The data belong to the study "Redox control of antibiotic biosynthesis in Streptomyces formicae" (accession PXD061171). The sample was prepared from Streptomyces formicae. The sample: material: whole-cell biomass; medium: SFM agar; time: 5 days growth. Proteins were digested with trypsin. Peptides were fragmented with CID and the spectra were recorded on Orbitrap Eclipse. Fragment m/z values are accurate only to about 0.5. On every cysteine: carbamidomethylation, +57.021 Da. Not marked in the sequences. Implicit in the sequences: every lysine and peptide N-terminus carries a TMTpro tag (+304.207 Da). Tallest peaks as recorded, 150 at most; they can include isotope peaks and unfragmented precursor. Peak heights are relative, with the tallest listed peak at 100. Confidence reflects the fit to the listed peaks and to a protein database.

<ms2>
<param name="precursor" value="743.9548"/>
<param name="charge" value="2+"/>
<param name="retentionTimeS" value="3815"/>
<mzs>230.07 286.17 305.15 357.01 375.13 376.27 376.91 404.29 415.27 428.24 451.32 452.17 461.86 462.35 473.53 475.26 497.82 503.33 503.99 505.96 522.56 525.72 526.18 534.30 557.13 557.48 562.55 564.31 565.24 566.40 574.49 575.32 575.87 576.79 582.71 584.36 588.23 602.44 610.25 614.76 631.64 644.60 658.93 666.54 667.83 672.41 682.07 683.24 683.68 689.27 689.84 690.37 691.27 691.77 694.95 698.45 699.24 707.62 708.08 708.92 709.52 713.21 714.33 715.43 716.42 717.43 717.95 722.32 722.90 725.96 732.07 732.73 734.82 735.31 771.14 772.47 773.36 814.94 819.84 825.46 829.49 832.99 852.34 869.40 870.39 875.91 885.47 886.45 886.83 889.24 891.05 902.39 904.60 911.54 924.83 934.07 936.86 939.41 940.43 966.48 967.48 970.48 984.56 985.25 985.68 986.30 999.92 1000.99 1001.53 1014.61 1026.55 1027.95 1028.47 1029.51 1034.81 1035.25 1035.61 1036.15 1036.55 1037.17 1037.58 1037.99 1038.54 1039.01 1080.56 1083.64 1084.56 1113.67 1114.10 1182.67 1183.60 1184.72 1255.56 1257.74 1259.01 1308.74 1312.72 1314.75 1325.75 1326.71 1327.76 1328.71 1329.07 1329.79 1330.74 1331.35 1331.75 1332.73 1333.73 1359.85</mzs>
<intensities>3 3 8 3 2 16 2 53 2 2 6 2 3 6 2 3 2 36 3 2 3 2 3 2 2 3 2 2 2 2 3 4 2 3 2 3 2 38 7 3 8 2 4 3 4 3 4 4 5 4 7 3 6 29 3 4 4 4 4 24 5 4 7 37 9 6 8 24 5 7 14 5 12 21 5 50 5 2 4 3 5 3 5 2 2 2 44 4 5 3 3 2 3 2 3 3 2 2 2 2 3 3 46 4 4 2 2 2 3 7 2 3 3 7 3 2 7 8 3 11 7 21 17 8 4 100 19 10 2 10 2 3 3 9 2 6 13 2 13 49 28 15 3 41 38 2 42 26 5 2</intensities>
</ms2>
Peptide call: VVVLGGGQVAQR, probability 80%; alternatively VVVIGGGQVAQR, probability 20%
I/L variants: identical fragment masses.
Observed mass: 1485.895 Da
Identified fragments, assuming the first: {"286.17": "y2-NH3", "376.27": "a1", "404.29": "b1", "475.26": "a2", "503.33": "b2", "574.49": "a3", "602.44": "b3", "715.43": "y7", "716.42": "y7 M+1", "734.82": "parent-H2O^2", "772.47": "y8 or b5", "829.49": "b6", "885.47": "y9", "984.56": "y10", "1014.61": "b8", "1083.64": "y11", "1084.56": "y11 M+1", "1113.67": "b9", "1184.72": "b10", "1312.72": "b11"}